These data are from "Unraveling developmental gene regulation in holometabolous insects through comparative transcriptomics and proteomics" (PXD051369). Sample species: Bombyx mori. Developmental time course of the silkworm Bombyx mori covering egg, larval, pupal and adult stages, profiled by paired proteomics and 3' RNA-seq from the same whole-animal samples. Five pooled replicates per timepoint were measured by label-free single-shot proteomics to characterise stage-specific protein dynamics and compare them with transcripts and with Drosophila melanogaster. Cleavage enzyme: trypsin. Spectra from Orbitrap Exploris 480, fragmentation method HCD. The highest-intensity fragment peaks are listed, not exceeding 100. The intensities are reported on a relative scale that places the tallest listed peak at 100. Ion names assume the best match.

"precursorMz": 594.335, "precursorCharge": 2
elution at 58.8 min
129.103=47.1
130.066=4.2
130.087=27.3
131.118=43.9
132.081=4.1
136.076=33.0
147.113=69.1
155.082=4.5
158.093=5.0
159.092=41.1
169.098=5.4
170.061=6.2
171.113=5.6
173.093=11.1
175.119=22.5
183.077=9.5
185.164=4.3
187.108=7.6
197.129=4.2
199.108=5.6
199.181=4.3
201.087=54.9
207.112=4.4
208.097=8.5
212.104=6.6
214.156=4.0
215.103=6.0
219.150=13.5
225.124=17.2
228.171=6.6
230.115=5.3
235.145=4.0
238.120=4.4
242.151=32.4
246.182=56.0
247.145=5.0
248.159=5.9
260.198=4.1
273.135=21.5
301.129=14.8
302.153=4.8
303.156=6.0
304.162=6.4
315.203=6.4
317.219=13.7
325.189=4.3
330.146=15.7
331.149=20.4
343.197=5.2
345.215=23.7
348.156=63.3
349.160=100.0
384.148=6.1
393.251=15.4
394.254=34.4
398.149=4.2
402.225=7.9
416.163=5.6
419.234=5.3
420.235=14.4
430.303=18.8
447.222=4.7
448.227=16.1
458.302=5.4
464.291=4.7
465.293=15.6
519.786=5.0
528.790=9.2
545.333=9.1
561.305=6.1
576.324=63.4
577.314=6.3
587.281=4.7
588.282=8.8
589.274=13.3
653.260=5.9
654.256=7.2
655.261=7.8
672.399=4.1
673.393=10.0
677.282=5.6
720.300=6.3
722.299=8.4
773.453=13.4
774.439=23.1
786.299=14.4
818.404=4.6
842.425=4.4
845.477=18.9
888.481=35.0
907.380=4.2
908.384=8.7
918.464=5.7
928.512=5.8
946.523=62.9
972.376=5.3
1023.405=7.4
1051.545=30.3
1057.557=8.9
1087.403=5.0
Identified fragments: 147.113 [y1], 946.523 [y9], 129.103 [y1-18], 242.151 [b2], 130.087 [y1-17], 774.439 [y7], 845.477 [y8], 430.303 [y4], 225.124 [b2-17], 317.219 [y3], 673.393 [y6], 528.790 [y10-18^2+], 545.333 [y5], 1057.557 [y10-17], 315.203 [a3], 928.512 [y9-18], 343.197 [b3], 325.189 [b3-18], 260.198 [y2], 214.156 [a2]
Hits:
1. LQTATQDLGLK, 99%
Modifications: none
Formula: C51H90N14O18
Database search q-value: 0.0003
From protein: Protein FAM114A2 (A0A8R1WFB5)
Protein's organism: Bombyx mori
Likely co-fragmented peptide: HYDVITLGDR (2+, m/z 594.81): 175.119 [y1], 301.129 [b2], 561.305 [y5], 773.453 [y7], 888.481 [y8], 1051.545 [y9]